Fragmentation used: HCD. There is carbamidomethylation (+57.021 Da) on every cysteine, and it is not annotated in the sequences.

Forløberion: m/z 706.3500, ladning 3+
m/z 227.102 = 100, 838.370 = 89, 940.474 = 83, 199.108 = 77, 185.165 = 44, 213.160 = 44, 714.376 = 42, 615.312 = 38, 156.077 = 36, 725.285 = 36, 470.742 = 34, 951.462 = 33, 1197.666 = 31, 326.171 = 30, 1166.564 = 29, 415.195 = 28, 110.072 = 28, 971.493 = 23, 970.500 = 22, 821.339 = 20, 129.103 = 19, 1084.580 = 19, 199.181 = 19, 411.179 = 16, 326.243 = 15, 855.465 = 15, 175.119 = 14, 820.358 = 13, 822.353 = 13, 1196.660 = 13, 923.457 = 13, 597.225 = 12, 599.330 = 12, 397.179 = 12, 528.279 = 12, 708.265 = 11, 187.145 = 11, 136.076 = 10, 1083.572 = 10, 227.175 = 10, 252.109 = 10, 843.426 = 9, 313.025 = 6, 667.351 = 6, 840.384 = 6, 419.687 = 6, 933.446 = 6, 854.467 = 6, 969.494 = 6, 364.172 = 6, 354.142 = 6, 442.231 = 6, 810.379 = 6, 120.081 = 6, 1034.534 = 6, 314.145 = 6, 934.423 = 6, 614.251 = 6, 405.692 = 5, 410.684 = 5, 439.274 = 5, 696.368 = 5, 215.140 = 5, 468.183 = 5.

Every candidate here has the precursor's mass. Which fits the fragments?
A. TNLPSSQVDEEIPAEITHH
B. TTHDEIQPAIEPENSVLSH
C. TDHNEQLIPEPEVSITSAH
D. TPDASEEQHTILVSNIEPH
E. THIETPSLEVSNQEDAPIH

Best fit: C
Matches among the b and y ions: 2 for A, 1 for B, 17 for C, 2 for D and 1 for E.

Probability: 90%
Annotated peaks:
Imm-H: 110.072
y1: 156.077
int. IT-CO: 187.145
int. PE-CO: 199.108
int. LI-CO: 199.181
int. IT: 215.140
int. PE: 227.102
int. LI: 227.175
int. HN: 252.109
y3: 314.145
int. PEV: 326.171
b3: 354.142
y4-H2O: 397.179
b7-H2O 2+: 410.684
b7-NH3 2+: 411.179
y4: 415.195
b7 2+: 419.687
b4: 468.183
y9 2+: 470.742
y5: 528.279
b5: 597.225
y6: 615.312
y7-H2O: 696.368
b6-NH3: 708.265
y7: 714.376
b6: 725.285
a7: 810.379
b7-H2O: 820.358
b7-NH3: 821.339
b7: 838.370
y8: 843.426
a8: 923.457
b8-H2O: 933.446
b8-NH3: 934.423
y9: 940.474
b8: 951.462
y11: 1166.564